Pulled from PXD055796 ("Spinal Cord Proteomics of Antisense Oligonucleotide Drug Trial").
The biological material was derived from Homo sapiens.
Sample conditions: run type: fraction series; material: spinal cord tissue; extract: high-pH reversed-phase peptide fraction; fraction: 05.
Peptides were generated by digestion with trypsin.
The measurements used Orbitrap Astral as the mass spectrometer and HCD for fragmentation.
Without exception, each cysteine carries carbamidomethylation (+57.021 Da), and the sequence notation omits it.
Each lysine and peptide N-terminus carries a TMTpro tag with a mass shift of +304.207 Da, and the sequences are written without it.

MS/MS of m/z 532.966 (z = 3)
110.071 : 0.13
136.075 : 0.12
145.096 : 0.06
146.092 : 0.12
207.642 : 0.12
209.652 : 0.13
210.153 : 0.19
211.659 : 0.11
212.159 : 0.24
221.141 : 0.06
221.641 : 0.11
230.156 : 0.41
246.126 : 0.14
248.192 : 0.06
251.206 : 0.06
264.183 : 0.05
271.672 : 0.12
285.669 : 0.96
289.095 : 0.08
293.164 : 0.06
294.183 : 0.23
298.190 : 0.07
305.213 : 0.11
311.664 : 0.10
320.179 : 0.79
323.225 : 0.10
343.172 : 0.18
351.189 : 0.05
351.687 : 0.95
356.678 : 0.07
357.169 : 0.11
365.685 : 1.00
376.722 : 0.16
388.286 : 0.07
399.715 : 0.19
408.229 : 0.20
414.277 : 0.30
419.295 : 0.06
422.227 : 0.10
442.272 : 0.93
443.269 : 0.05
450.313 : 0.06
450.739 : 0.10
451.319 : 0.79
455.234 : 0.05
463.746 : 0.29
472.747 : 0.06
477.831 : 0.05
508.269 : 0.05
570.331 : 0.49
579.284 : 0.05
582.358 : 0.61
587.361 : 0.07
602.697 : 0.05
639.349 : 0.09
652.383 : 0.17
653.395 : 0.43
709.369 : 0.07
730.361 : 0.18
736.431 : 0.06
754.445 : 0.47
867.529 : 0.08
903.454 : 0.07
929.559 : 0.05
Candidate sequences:
1) HQCITAMK (99%)
Calculated mass: 1595.8773 Da | Bond coverage: 7 of 7 | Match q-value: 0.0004 | Organism: Homo sapiens | Neutral mass: 1595.876 Da | Stretches of unproven order: none
Assignments:
110.071  immonium H
221.641  b1²⁺
285.669  b2²⁺
289.095  internal QC
305.213  intact tag
356.678  b3-H2O²⁺
357.169  b3-NH3²⁺
365.685  b3²⁺
414.277  a1
422.227  b4²⁺
442.272  b1
451.319  y1
463.746  b5-H2O²⁺
472.747  b5²⁺
508.269  b6²⁺
570.331  b2
582.358  y2
653.395  y3
730.361  b3
736.431  y4-H2O
754.445  y4
867.529  y5